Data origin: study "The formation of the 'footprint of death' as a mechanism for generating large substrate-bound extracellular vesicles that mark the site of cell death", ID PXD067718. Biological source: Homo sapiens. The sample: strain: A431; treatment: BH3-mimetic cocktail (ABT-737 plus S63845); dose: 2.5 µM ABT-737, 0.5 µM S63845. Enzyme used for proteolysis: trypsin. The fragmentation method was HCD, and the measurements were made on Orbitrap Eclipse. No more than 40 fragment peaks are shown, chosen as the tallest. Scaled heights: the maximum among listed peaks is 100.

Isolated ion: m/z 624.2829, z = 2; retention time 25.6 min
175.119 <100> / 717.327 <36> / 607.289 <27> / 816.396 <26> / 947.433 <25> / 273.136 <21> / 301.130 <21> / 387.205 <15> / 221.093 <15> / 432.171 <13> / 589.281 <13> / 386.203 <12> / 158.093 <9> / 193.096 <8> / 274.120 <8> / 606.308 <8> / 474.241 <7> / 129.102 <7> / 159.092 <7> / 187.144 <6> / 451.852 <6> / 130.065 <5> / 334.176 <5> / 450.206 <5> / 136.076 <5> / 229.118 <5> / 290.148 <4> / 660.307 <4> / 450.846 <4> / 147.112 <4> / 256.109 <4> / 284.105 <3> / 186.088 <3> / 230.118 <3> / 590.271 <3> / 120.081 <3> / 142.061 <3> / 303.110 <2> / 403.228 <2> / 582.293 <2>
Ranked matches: {"NWMVGGEGGAGGR": "near certain"}
Mods: none
Theoretical neutral mass: 1246.5513 Da
Matched intensity: 60%
Cleavages seen: 6 of 12
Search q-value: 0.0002
From protein: Ubiquinol-cytochrome-c reductase complex assembly factor 3 (UQCC3, Q6UW78)
Explained peaks: {"y(1)-NH3": 158.093, "imm. W": 159.092, "y(1)": 175.119, "internal GGA": 186.088, "a(2)": 273.136, "b(2)-NH3": 284.105, "b(2)": 301.130, "b(3)": 432.171, "y(6)": 474.241, "y(8)": 660.307, "y(9)": 717.327, "y(10)": 816.396, "y(11)": 947.433}